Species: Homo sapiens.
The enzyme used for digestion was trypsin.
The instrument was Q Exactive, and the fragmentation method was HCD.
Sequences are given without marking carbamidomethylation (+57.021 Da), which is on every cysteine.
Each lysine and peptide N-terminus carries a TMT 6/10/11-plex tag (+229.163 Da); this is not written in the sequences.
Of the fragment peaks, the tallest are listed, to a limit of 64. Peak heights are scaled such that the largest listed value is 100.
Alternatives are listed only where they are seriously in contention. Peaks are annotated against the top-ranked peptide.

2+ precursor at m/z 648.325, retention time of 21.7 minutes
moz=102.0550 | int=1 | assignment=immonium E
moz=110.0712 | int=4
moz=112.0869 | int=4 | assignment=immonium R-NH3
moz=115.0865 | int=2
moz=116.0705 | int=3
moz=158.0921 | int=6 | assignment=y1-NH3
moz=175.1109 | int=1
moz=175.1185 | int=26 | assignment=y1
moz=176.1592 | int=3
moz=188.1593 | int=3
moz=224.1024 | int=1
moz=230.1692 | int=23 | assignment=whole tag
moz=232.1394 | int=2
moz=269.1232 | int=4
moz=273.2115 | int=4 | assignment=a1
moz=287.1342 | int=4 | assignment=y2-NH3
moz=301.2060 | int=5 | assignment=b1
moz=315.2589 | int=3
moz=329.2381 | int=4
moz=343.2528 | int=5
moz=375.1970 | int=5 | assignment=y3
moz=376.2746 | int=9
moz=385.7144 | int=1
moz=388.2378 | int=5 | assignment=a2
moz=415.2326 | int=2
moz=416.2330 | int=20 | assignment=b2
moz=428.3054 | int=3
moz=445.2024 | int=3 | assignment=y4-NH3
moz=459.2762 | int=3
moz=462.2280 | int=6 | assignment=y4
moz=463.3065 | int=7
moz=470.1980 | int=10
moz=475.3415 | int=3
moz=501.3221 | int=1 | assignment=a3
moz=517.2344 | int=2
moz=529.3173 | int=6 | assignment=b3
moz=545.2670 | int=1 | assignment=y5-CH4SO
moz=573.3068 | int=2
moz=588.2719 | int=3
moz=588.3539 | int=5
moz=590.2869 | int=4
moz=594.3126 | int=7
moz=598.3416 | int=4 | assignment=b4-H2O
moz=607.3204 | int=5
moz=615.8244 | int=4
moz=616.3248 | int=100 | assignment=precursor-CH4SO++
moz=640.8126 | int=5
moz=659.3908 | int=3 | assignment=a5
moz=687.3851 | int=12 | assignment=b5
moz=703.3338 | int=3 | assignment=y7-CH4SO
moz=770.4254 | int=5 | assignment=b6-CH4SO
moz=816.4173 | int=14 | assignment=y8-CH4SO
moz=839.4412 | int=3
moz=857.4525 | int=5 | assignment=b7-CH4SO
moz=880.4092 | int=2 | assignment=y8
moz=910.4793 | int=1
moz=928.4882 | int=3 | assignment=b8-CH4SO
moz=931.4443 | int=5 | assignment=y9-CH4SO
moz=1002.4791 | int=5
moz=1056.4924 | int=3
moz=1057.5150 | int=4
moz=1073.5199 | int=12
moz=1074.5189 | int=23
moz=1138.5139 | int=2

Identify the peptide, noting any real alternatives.
ADLSAM[Oxidation]SAER
Assignment confidence: 0.99
Close rivals: n/a

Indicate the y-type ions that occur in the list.
y1, y3, y4 and y8.

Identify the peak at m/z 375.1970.
The peak at m/z 375.1970 is the ion y3, which here means the last 3 residues (AER), charge 1+.